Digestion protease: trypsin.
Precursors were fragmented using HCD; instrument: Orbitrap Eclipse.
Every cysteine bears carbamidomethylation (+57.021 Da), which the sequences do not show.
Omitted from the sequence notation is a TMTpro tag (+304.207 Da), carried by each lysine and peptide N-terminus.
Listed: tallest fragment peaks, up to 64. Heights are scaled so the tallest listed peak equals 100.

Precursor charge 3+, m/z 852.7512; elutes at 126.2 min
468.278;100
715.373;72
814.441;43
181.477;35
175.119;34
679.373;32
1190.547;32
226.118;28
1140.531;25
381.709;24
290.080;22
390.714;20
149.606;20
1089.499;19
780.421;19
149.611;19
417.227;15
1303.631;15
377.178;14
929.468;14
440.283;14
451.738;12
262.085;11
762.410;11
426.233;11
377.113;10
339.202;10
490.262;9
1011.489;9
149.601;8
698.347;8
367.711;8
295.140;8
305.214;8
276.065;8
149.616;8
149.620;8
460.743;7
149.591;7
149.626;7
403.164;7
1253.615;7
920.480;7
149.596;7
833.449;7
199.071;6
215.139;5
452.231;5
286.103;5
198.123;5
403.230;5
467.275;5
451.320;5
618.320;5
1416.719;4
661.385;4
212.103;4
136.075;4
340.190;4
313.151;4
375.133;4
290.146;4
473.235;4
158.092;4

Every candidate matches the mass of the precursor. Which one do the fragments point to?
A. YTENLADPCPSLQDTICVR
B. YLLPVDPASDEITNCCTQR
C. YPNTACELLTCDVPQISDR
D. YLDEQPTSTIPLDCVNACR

YPNTACELLTCDVPQISDR, candidate C.

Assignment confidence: high, 99%
Marked peaks: 175.119 y1; 290.146 y2; 377.178 y3; 490.262 y4; 618.320 y5; 715.373 y6; 814.441 y7; 929.468 y8; 1089.499 y9; 1190.547 y10; 1303.631 y11; 1416.719 y12; 468.278 b1; 679.373 b3; 780.421 b4; 1011.489 b6; 1140.531 b7; 1253.615 b8; 158.092 y1-NH3; 473.235 y4-NH3; 698.347 y6-NH3; 762.410 b4-H2O; 833.449 b5-H2O; 440.283 a1; 198.123 int(PQ-CO); 212.103 int(PN); 215.139 int(LT); 226.118 int(PQ); 262.085 int(TC); 276.065 int(CD); 290.080 int(CE); 295.140 int(PNT-H2O); 313.151 int(PNT); 339.202 int(PQI); 375.133 int(CDV); 377.113 int(TCD); 403.164 int(CEL); 426.233 int(PQIS); 136.075 immonium Y; 305.214 tag ion